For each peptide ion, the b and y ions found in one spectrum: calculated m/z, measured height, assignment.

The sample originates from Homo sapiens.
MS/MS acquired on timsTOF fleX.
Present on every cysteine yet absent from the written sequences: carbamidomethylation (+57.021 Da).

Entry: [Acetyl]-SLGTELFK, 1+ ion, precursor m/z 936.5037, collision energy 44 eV
300.155 : 54 b3
401.203 : 91 b4
407.265 : 94 y3
530.246 : 65 b5
643.330 : 46 b6
694.377 : 86 y6
790.398 : 100 b7

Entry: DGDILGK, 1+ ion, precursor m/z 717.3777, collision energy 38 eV
288.083 : 86 b3
317.218 : 87 y3
401.167 : 100 b4
430.302 : 74 y4
514.251 : 86 b5
571.272 : 30 b6
602.351 : 70 y6

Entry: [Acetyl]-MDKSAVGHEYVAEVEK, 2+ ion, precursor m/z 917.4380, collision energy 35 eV
276.155 : 64 y2
375.224 : 54 y3
504.266 : 100 y4
674.372 : 59 y6
1103.537 : 39 y9
1160.504 : 57 b10
1459.652 : 12 b13
1558.721 : 22 b14

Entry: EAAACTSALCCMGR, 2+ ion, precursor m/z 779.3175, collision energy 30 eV
343.161 : 100 b4
503.192 : 80 b5
523.212 : 61 y4
683.242 : 44 y5
762.309 : 62 b8
796.326 : 55 y6
867.363 : 44 y7
875.393 : 37 b9
954.395 : 70 y8
1055.443 : 65 y9
1215.474 : 77 y10
1286.511 : 60 y11

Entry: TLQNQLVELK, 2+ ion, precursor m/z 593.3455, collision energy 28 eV
343.198 : 32 b3
389.239 : 100 y3
457.241 : 48 b4
488.308 : 32 y4
585.299 : 14 b5
601.392 : 38 y5
698.383 : 30 b6
729.451 : 36 y6
797.452 : 25 b7
843.493 : 24 y7
926.494 : 26 b8
971.552 : 27 y8
1084.636 : 41 y9

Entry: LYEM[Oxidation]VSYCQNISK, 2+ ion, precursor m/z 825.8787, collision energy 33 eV
749.361 : 32 y6
902.396 : 41 b7
912.424 : 52 y7
999.456 : 53 y8
1098.525 : 100 y9

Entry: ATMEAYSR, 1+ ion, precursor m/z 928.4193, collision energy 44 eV
262.151 : 100 y2
433.175 : 23 b4
496.251 : 39 y4
667.276 : 77 b6
756.334 : 58 y6

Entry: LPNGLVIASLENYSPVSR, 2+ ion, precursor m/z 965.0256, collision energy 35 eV
458.272 : 87 y4
545.304 : 36 y5
707.445 : 72 b7
778.482 : 100 b8
822.410 : 87 y7
865.514 : 40 b9
1064.537 : 11 y9
1222.606 : 31 y11
1335.690 : 48 y12

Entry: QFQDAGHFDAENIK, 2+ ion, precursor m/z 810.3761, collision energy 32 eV
374.240 : 93 y3
404.193 : 41 b3
503.282 : 56 y4
574.320 : 100 y5
689.346 : 71 y6
836.415 : 47 y7
973.474 : 25 y8
1030.495 : 45 y9

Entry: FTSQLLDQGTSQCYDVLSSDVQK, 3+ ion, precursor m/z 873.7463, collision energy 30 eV
464.214 : 84 b4
489.267 : 75 y4
576.299 : 64 y5
577.290 : 71 y10++
577.298 : 34 b5
663.331 : 53 y6
690.382 : 53 b6
776.415 : 46 y7
805.409 : 55 b7
875.483 : 100 y8
965.428 : 95 y17++
990.489 : 49 b9
990.510 : 41 y9

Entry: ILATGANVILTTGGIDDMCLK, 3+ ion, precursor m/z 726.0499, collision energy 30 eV
399.260 : 36 b4
504.728 : 39 y9++
527.319 : 57 b6
551.268 : 35 y4
555.252 : 39 y10++
605.776 : 29 y11++
641.362 : 36 b7
662.318 : 45 y12++
666.295 : 33 y5
740.430 : 100 b8
768.394 : 35 y14++
781.322 : 34 y6
853.514 : 42 b9
894.406 : 19 y7
939.969 : 51 y18++
951.427 : 12 y8
966.598 : 5 b10
975.487 : 37 y19++
1008.449 : 37 y9
1109.497 : 44 y10
1210.544 : 51 y11
1282.737 : 17 b14